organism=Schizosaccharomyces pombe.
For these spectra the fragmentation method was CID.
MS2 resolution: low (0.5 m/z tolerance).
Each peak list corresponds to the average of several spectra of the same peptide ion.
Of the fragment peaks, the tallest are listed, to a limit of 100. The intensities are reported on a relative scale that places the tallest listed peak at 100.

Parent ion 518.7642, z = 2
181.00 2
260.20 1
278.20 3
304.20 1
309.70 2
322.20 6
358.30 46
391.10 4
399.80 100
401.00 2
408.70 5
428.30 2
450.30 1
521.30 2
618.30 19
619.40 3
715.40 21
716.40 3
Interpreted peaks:
309.70,y5(2+)
358.30,y6(2+)
399.80,y7-18(2+)
408.70,y7(2+)
450.30,y3
521.30,y4
618.30,y5
619.40,y5 isotope
715.40,y6 or b7
Sequences that fit:
#1 YGTPPAQFR, probability 99%
Chemical formula: C48H69N13O13 | Order not fixed by the main ion series: Y1-G2, Q7-R9